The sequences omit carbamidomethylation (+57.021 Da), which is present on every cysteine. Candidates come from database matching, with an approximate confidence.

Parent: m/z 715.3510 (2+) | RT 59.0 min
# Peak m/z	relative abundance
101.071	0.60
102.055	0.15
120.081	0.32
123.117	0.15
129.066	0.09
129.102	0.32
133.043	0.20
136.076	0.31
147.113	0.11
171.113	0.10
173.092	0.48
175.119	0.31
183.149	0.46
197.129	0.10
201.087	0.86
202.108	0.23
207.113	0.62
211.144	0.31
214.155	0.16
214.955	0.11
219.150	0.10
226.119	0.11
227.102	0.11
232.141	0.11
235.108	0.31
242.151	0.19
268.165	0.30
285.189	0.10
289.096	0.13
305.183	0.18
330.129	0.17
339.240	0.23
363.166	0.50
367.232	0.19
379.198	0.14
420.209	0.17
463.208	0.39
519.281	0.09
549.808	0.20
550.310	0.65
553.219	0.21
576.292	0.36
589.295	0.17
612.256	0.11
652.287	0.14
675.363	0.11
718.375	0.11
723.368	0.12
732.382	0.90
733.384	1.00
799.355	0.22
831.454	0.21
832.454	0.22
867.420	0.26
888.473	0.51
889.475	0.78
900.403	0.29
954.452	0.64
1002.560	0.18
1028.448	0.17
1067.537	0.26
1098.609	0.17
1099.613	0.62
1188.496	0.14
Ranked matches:
* SFQISGSGFVDGTK	very high
Mods: none | Calculated mass: 1428.6885 Da | Intensity explained: 26% | Protein match: Peptidase S1 and S6, chymotrypsin/Hap (Esi_0158_0056, D8LG95) | Position in protein: 237-250 | Protein's organism: Ectocarpus siliculosus | Stretches of unproven order: S1-F2, G6-S7, G8-F9, G12-T13
Labelled peaks:
mz,ion
147.113,y1
305.183,y3
420.209,y4
519.281,y5
723.368,y7
867.420,y9
954.452,y10
1067.537,y11
235.108,b2
363.166,b3
129.102,y1-H2O
589.295,y12-H2O++
207.113,a2
101.071,immonium Q
120.081,immonium F

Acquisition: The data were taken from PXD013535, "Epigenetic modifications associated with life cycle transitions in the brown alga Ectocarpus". Species sampled: Ectocarpus siliculosus. Sample conditions: strain: Ec32; material: histones from isolated nuclei; extract: acid-extracted histones, SDS-PAGE gel band, protease digest. The protein sample was treated with trypsin for digestion. Instrument: Q Exactive HF-X; fragmentation: HCD.